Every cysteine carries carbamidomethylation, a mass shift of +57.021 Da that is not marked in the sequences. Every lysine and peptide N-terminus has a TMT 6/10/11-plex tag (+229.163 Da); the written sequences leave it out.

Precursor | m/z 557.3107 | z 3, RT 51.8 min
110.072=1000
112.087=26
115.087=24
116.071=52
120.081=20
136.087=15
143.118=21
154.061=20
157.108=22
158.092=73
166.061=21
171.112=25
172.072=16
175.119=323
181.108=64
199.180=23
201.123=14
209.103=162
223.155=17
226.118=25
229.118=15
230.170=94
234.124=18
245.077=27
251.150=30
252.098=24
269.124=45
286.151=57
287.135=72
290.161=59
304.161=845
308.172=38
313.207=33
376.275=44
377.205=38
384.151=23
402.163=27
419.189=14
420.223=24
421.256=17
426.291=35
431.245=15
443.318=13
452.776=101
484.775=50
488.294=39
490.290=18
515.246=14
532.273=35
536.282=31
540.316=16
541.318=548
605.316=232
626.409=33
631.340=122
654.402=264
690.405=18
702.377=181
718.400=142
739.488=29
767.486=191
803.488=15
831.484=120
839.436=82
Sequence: M[+15.9949]LDIIHAVIDER
P(correct): 99%
Runners-up: none in contention
Molecular formula: C70[13C]4H125N18[15N]O22S; Calculated monoisotopic mass: 1668.9072 Da; Mass error: +1.8 ppm; Explained intensity: 87%; Cleavages seen: 11 of 11; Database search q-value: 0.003; Source protein: Propionyl-CoA carboxylase beta chain, mitochondrial (Pccb, Q99MN9); Position in protein: 318-329; Specificity: one end was not made by the enzyme; Order taken from the database: none
Interpreted peaks:
- H immonium, 110.072
- R-NH3 immonium, 112.087
- internal AV-CO, 143.118
- y1-H2O, 157.108
- y1-NH3, 158.092
- internal AV, 171.112
- y1, 175.119
- internal HA-CO, 181.108
- internal LD-CO, 201.123
- internal HA, 209.103
- internal IH-CO, 223.155
- internal LD, 229.118
- tag ion, 230.170
- internal DE, 245.077
- internal IH, 251.150
- y2-H2O, 286.151
- y2-NH3, 287.135
- y2, 304.161
- internal HAV, 308.172
- b1, 377.205
- y3-NH3, 402.163
- y3, 419.189
- y7++, 420.223
- internal IHAV, 421.256
- b2-CH4SO, 426.291
- b6++, 484.775
- b2, 490.290
- y4-NH3, 515.246
- y4, 532.273
- b3-CH4SO, 541.318
- b3, 605.316
- y5, 631.340
- b4-CH4SO, 654.402
- a4, 690.405
- y6, 702.377
- b4, 718.400
- b5-CH4SO, 767.486
- a5, 803.488
- b5, 831.484
- y7, 839.436

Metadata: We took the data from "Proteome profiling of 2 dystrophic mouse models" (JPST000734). The sample is from Mus musculus. Conditions of this sample: strain: C57BL/6 background; material: tibialis anterior muscle; health: mixed: healthy and Duchenne muscular dystrophy models; multiplexed genotypes: wild type, mdx, mdx52 (3 mice each); fraction: IEF fraction 52. Digest: trypsin. MS/MS on Q Exactive, fragmentation by HCD.